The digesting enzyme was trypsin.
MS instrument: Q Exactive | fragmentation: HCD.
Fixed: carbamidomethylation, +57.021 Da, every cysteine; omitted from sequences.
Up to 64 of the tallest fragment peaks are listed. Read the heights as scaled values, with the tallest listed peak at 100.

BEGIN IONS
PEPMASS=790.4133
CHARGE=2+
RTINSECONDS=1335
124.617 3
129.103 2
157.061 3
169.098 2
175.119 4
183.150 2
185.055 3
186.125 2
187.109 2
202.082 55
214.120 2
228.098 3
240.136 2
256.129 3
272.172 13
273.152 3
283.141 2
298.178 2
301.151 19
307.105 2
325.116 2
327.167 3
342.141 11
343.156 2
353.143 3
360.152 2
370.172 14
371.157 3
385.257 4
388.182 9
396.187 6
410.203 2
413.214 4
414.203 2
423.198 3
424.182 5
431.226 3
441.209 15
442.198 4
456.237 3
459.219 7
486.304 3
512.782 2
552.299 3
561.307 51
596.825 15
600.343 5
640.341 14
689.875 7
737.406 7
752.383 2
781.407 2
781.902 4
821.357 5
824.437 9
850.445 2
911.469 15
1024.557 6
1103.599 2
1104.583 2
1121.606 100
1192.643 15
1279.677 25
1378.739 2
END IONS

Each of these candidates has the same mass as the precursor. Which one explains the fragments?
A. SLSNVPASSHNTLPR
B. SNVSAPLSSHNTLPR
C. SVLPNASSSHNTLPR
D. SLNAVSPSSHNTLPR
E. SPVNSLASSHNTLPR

Selected: B, SNVSAPLSSHNTLPR. Number of matched b and y ions: 9 for A, 23 for B, 10 for C, 9 for D and 9 for E.

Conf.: secure
Annotated peaks:
y1	175.119
y2	272.172
y3	385.257
y4	486.304
y5	600.343
y6	737.406
y7	824.437
y8	911.469
y8++	456.237
y9	1024.557
y9++	512.782
y10	1121.606
y10++	561.307
y11	1192.643
y11++	596.825
y12	1279.677
y12++	640.341
y13	1378.739
y13++	689.875
b2	202.082
b3	301.151
b4	388.182
b5	459.219
y10-H2O	1103.599
y10-NH3	1104.583
y10-H2O++	552.299
b2-NH3	185.055
b3-H2O	283.141
b4-H2O	370.172
b4-NH3	371.157
b5-H2O	441.209
b5-NH3	442.198
a3	273.152
a5	431.226
precursor-H2O++	781.407
precursor-NH3++	781.902
int AP	169.098
int NV-CO	186.125
int VS	187.109
int NV	214.120
int SAP	256.129
int PLS	298.178